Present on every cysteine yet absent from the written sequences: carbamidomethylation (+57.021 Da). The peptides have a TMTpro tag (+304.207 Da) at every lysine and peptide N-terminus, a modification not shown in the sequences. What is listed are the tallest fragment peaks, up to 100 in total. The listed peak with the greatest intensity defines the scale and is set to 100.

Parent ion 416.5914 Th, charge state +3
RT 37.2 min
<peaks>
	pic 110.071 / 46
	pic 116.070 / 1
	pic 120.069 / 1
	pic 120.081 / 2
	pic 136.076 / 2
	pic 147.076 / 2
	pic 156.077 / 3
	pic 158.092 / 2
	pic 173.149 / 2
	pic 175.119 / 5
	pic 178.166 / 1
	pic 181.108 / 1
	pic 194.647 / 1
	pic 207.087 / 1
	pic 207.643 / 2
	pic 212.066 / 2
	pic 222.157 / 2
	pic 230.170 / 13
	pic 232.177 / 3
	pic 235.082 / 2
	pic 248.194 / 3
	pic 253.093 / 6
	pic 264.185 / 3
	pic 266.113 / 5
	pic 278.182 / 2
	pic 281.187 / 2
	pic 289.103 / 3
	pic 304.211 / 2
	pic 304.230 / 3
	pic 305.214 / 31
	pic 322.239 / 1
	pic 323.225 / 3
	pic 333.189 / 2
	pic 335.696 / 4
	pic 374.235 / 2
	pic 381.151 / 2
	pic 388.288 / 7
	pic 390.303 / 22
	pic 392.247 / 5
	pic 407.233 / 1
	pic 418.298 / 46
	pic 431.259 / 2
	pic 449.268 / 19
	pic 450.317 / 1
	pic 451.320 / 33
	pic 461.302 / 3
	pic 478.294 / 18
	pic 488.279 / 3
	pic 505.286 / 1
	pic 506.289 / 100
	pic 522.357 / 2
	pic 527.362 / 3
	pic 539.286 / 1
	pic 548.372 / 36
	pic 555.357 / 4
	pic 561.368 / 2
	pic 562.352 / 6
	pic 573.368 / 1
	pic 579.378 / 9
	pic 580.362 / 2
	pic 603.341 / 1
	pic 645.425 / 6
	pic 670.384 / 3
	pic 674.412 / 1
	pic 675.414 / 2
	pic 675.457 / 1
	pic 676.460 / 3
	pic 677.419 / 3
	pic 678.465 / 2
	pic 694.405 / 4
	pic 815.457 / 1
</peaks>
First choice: SGGPPPK (very high)
Modified residues: only the fixed ones | Elemental formula: C44[13C]14H96N10[15N]4O15 | Calculated monoisotopic mass: 1246.7531 Da | Precursor mass error: -0.6 ppm | Intensity explained: 49% | Bond coverage: 6 of 6 | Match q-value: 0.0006
Peak annotations: 506.289 = b3 | 548.372 = y2 | 451.320 = y1 | 305.214 = intact tag | 449.268 = b2 | 478.294 = a3 | 645.425 = y3 | 392.247 = b1 | 488.279 = b3-H2O | 431.259 = b2-H2O | 603.341 = b4

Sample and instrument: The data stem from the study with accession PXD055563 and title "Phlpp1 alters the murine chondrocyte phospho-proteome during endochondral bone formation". Source species: Mus musculus. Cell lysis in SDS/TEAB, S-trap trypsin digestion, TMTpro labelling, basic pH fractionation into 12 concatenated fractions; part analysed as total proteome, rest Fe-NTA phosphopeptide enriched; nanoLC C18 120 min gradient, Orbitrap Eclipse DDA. Sample details: material: chondrocytes; extract: total protein (unenriched); fraction: 06. Proteolysis was carried out with trypsin.